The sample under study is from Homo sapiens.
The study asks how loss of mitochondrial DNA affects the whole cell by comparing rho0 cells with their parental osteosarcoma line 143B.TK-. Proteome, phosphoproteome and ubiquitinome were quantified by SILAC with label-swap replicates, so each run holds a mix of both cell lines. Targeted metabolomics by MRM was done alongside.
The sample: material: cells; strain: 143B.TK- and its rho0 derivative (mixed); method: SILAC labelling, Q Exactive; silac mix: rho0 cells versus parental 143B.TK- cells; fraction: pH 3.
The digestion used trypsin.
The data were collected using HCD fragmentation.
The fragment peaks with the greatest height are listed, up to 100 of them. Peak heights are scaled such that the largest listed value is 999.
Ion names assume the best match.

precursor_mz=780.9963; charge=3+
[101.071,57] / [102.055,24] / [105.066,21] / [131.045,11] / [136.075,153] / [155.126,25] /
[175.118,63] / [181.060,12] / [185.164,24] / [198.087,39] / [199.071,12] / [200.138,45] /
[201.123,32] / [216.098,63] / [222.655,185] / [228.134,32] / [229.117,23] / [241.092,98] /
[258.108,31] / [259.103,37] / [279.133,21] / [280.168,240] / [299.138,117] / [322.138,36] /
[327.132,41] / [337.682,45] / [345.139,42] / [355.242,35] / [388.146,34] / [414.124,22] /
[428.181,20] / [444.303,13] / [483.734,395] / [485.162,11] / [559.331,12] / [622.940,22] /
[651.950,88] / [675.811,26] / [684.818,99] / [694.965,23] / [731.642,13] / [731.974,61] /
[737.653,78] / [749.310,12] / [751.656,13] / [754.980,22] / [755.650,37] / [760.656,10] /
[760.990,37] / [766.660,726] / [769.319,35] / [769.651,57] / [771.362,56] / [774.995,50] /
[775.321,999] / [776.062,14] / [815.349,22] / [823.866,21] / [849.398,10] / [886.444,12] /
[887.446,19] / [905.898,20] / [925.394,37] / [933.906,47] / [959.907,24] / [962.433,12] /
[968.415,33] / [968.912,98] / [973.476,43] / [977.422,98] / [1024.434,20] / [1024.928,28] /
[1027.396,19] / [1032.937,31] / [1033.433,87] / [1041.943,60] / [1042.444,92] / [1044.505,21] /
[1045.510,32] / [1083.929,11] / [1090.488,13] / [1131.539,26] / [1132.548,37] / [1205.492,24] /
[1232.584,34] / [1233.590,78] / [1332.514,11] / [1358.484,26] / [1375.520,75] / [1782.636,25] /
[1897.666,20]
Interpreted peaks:
101.071  imm Q
102.055  imm E
131.045  b1
136.075  imm Y
175.118  y1
222.655  y3(2+)
241.092  b2-18
258.108  QE internal
259.103  b2
280.168  y4(2+)
299.138  YY-28 internal
327.132  YY internal
337.682  y5(2+)
345.139  QES internal
388.146  b3
444.303  y3
483.734  y7(2+)
559.331  y4
651.950  y15(3+)
675.811  y10-18(2+)
684.818  y10(2+)
694.965  y16(3+)
737.653  y17(3+)
774.995  prec-18(3+)
775.321  prec-17(3+)
815.349  y12-17(2+)
823.866  y12(2+)
925.394  y14-17(2+)
933.906  y14(2+)
968.415  y15-18(2+)
968.912  y15-17(2+)
977.422  y15(2+)
1027.396  b16(2+)
1032.937  y16-18(2+)
1033.433  y16-17(2+)
1041.943  y16(2+)
1042.444  y16(2+) 13C
1083.929  b17(2+)
1358.484  b11-17
1375.520  b11
1782.636  b14
1897.666  b15
Rank 1: (+43.01)-SQESGYYDRMDYEDDRLR 99%
Modifications: carbamylation on the N-terminus
Formula: C96H141N29O38S
Calculated mass: 2339.9713 Da
Share of listed intensity explained: 65%
Bond coverage: 12 of 17